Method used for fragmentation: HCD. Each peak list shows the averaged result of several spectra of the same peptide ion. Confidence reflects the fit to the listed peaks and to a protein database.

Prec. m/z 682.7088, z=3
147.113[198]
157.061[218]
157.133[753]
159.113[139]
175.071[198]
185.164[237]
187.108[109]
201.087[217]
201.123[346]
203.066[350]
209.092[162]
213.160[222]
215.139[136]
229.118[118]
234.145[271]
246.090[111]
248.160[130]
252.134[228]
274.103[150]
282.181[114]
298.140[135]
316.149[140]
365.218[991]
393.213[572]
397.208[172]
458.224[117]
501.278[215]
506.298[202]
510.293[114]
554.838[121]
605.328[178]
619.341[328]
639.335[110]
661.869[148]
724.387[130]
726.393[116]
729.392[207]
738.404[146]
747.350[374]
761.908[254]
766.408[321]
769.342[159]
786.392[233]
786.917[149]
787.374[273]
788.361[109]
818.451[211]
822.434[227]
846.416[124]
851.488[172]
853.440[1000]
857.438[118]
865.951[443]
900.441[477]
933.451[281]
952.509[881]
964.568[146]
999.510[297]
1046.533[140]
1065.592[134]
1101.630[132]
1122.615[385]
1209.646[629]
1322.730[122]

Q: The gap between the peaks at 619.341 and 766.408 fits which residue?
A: The two peaks differ by 147.067; this matches phenylalanine (F), residue mass 147.068.

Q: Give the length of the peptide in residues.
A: 20 residues in total.

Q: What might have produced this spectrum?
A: EPAILAEISGIVSFGKETKG 0.99

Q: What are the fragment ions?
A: 187.108 -> y2-NH3, 209.092 -> b2-H2O, 282.181 -> internal-PAI, 298.140 -> b3, 393.213 -> b4-H2O, 506.298 -> b5-H2O, 605.328 -> y12 2+, 619.341 -> y6, 661.869 -> y13 2+, 724.387 -> b7, 726.393 -> y14 2+, 761.908 -> y15 2+, 766.408 -> y7, 818.451 -> y16 2+, 853.440 -> y8, 952.509 -> y9, 1065.592 -> y10, 1122.615 -> y11, 1209.646 -> y12, 1322.730 -> y13

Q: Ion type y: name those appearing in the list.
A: y6, y7, y8, y9, y10, y11, y12, y13, y14, y15 and y16.

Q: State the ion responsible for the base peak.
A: m/z 853.440 is y8: the last 8 residues (SFGKETKG), charge 1+.

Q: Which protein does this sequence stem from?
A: DNA-directed RNA polymerase subunit beta' (rpoC, P0A8T7), residues 1152 to 1171.